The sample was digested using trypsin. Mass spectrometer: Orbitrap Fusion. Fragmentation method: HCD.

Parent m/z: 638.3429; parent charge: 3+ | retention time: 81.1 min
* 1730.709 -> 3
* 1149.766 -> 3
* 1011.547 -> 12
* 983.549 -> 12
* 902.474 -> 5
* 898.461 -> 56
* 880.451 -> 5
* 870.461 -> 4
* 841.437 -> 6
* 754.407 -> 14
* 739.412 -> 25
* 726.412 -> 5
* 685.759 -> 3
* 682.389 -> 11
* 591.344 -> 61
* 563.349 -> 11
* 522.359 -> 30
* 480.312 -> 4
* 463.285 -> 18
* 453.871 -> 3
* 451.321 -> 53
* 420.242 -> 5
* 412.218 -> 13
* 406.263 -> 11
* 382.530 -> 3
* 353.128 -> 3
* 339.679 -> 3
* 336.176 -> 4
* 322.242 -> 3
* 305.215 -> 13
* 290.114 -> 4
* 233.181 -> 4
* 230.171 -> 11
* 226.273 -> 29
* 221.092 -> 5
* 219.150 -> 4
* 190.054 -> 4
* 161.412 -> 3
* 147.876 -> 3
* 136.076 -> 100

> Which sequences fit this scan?
(tmtpro)-TGQYSGIYGC(cam)AK(tmtpro) (confidence 0.99)

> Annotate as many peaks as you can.
136.076 Imm-Y; 221.092 int. YG; 305.215 whole tag; 406.263 b1+; 451.321 y1+; 463.285 b2+; 522.359 y2+; 563.349 a3+; 591.344 b3+; 682.389 y3+; 726.412 a4+; 739.412 y4+; 754.407 b4+; 841.437 b5+; 870.461 a6+; 880.451 b6-H2O+; 898.461 b6+; 902.474 y5+; 983.549 a7+; 1011.547 b7+